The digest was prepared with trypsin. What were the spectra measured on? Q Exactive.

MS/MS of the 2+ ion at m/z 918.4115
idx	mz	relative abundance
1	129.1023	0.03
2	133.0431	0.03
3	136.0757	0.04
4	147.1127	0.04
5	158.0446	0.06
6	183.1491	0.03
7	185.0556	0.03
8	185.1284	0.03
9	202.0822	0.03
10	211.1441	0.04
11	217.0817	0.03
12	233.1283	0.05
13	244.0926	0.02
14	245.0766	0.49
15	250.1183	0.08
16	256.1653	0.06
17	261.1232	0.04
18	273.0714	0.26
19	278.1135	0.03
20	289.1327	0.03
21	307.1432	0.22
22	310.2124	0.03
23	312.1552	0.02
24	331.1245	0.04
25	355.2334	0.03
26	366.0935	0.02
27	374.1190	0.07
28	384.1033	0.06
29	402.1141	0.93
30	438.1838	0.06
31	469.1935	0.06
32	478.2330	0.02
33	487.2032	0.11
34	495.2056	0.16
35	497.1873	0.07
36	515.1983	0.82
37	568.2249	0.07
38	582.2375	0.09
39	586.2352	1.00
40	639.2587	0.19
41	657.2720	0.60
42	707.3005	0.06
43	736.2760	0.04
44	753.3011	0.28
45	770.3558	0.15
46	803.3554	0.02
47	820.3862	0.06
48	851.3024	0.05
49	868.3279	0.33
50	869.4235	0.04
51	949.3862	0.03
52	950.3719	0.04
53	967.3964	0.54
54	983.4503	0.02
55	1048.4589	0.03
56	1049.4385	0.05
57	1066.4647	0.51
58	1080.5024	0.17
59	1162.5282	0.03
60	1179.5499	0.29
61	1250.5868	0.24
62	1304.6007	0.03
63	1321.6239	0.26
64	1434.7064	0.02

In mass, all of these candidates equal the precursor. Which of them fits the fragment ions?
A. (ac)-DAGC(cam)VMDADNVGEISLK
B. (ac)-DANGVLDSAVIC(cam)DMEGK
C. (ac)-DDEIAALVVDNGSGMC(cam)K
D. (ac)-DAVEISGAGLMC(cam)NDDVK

C, which is (ac)-DDEIAALVVDNGSGMC(cam)K. b and y ion matches: 2 for A, 2 for B, 22 for C and 2 for D.

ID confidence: high
Matched peaks: y1-H2O 129.1023 | Imm-C(cam) 133.0431 | y1 147.1127 | b1 158.0446 | int(IA) 185.1284 | int(GSG) 202.0822 | a2 245.0766 | int(IAA) 256.1653 | b2 273.0714 | y2-H2O 289.1327 | y2 307.1432 | int(AALV) 355.2334 | a3 374.1190 | b3-H2O 384.1033 | b3 402.1141 | y3 438.1838 | a4 487.2032 | y4 495.2056 | b4-H2O 497.1873 | b4 515.1983 | b5-H2O 568.2249 | y5 582.2375 | b5 586.2352 | y6 639.2587 | b6 657.2720 | y7-NH3 736.2760 | y7 753.3011 | b7 770.3558 | y8-NH3 851.3024 | y8 868.3279 | b8 869.4235 | y9-H2O 949.3862 | y9-NH3 950.3719 | y9 967.3964 | y10-H2O 1048.4589 | y10-NH3 1049.4385 | y10 1066.4647 | y11-NH3 1162.5282 | y11 1179.5499 | y12 1250.5868 | y13-NH3 1304.6007 | y13 1321.6239 | y14 1434.7064
Probable co-eluting peptide: NYPIVLSNEVLSNEVPYLGGDAEMK [z=3] - b2 278.1135 | y4 478.2330 | y7 707.3005 | y8 820.3862 | y9 983.4503 | y10 1080.5024